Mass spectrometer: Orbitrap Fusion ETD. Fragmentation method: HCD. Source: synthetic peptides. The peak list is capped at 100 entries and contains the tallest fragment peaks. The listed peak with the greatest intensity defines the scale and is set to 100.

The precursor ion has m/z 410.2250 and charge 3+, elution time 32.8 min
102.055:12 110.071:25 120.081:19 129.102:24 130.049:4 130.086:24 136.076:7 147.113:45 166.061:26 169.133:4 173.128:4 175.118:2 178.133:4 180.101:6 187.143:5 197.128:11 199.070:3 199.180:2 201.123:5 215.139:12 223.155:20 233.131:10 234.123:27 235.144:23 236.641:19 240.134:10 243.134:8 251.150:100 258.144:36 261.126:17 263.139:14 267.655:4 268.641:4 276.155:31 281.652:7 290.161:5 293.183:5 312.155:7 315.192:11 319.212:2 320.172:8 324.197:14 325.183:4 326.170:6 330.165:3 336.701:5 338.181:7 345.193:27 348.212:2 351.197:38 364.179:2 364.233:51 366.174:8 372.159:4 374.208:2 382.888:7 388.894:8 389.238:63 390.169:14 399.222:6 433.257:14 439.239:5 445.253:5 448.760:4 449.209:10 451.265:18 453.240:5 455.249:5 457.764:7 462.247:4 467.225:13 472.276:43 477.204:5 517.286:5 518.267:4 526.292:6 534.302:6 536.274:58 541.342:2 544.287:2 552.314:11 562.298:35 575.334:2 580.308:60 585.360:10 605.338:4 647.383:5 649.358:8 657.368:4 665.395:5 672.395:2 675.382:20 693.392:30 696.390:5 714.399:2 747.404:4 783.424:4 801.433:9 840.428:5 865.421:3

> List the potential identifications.
IHLSELM[+15.9949]LEK - firm, 99%

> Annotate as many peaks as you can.
* 102.055 = E immonium
* 110.071 = H immonium
* 129.102 = y1-H2O
* 130.086 = y1-NH3
* 147.113 = y1
* 173.128 = int(LS-CO)
* 201.123 = int(LS)
* 215.139 = int(EL-CO)
* 223.155 = a2
* 233.131 = int(LM[+15.9949]-CO)
* 236.641 = y4-CH4SO²⁺
* 243.134 = int(EL)
* 251.150 = b2
* 258.144 = y2-H2O
* 261.126 = int(LM[+15.9949])
* 268.641 = y4²⁺
* 276.155 = y2
* 281.652 = b5-H2O²⁺
* 293.183 = y5-CH4SO²⁺
* 312.155 = int(LSE-H2O)
* 320.172 = int(HLS-H2O)
* 325.183 = y5²⁺
* 330.165 = int(LSE)
* 338.181 = int(HLS)
* 364.233 = b3
* 372.159 = int(ELM[+15.9949]-H2O)
* 374.208 = int(LM[+15.9949]L)
* 388.894 = precursor-CH4SO³⁺
* 389.238 = y3
* 390.169 = int(ELM[+15.9949])
* 433.257 = b4-H2O
* 451.265 = b4
* 467.225 = int(HLSE)
* 472.276 = y4-CH4SO
* 477.204 = int(SELM[+15.9949])
* 518.267 = y4-H2O
* 536.274 = y4
* 552.314 = a5
* 562.298 = b5-H2O
* 580.308 = b5
* 585.360 = y5-CH4SO
* 649.358 = y5
* 665.395 = a6
* 675.382 = b6-H2O
* 693.392 = b6
* 714.399 = y6-CH4SO
* 801.433 = y7-CH4SO
* 840.428 = b7

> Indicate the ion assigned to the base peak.
m/z: 251.150 | Ion: b2 | Description: the first 2 residues (IH), charge 1+

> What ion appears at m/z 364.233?
For m/z 364.233, the assignment is b3: the first 3 residues (IHL), charge 1+.

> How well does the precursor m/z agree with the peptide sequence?
Since the calculated m/z is 410.2250, the error works out to -0.1 ppm.